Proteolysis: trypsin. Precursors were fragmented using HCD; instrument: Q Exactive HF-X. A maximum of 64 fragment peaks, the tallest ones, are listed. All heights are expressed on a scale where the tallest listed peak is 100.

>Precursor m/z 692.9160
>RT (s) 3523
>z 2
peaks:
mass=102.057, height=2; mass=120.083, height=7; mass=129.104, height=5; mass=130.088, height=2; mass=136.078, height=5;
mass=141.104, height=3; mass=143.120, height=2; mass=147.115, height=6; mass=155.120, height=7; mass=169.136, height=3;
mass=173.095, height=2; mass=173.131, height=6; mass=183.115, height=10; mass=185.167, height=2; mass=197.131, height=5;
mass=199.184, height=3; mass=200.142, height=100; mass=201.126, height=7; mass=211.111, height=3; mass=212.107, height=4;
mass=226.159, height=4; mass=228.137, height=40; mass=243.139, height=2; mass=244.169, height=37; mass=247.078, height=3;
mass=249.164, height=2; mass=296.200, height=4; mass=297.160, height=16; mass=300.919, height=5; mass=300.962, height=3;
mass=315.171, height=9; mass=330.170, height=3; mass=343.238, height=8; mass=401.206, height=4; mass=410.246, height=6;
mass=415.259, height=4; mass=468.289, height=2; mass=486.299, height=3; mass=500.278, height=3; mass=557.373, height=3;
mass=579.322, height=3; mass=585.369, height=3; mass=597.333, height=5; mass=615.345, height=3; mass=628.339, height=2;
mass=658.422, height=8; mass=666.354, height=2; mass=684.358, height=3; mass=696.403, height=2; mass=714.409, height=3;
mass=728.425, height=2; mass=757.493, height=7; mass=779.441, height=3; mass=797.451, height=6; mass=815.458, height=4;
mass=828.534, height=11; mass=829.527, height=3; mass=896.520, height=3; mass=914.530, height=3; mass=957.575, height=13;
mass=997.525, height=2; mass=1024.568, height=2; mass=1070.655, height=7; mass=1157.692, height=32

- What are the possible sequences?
  NISLEAVTTLVPK - confident, 99%

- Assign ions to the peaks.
  147.115 [y1] | 244.169 [y2] | 343.238 [y3] | 557.373 [y5] | 658.422 [y6] | 757.493 [y7] | 828.534 [y8] | 957.575 [y9] | 1070.655 [y10] | 1157.692 [y11] | 228.137 [b2] | 315.171 [b3] | 628.339 [b6] | 129.104 [y1-H2O] | 130.088 [y1-NH3] | 226.159 [y2-H2O] | 211.111 [b2-NH3] | 297.160 [b3-H2O] | 410.246 [b4-H2O] | 200.142 [a2] | 169.136 [internal-VP-CO] | 173.131 [internal-IS-CO] | 183.115 [internal-IS-H2O] | 197.131 [internal-VP] | 201.126 [internal-IS] | 243.139 [internal-LE] | 330.170 [internal-SLE] | 401.206 [internal-SLEA] | 415.259 [internal-VTTL] | 102.057 [imm. E]

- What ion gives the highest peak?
  The peak at m/z 200.142 belongs to a2, i.e. the first 2 residues (NI), charge 1+, minus CO.

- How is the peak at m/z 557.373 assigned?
  The peak at m/z 557.373 comes from y5, that is, the last 5 residues (TLVPK), charge 1+.